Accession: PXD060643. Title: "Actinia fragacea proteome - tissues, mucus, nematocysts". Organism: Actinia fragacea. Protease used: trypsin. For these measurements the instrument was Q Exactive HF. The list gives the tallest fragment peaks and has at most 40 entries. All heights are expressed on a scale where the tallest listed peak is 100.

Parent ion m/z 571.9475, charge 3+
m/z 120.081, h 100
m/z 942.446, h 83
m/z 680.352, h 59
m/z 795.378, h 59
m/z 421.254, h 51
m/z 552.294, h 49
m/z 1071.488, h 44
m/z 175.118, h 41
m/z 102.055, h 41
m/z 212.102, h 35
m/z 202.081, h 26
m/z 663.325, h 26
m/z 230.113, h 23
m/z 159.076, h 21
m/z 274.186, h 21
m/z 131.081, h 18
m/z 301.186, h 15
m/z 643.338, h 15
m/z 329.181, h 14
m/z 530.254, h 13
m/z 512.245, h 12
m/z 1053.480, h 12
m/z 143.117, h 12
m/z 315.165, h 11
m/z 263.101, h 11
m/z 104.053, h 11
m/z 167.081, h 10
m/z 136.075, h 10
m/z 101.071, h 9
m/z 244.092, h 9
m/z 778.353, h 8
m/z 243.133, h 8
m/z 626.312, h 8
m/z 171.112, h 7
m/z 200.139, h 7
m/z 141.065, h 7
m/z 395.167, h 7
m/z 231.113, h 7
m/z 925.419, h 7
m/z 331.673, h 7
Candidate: ASAVSNIEFDQMFVR, 0.99
PTMs: none
Monoisotopic mass: 1712.8192 Da
Bond coverage: 12 of 14
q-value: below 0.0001
From protein: Uncharacterized protein LOC116296163 isoform X1 (LOC116296163, A0A6P8I4Z4)
Position in protein: 682-696
Fragment matches: y1+ 175.12 | y2+ 274.19 | y3+ 421.25 | y4+ 552.29 | y5+ 680.35 | y6+ 795.38 | y7+ 942.45 | y8+ 1071.49 | b2+ 159.08 | b3+ 230.11 | b4+ 329.18 | b6+ 530.25 | b7+ 643.34 | y5-NH3+ 663.33 | y6-NH3+ 778.35 | y7-NH3+ 925.42 | y8-H2O+ 1053.48 | b2-H2O+ 141.07 | b3-H2O+ 212.10 | b6-H2O+ 512.25 | b7-NH3+ 626.31 | a2+ 131.08 | a4+ 301.19 | int(AV-CO) 143.12 | int(AV) 171.11 | int(SN) 202.08 | int(IE) 243.13 | int(DQ) 244.09 | int(FD) 263.10 | int(SNI) 315.17 | immonium Q 101.07 | immonium E 102.06 | immonium M 104.05 | immonium F 120.08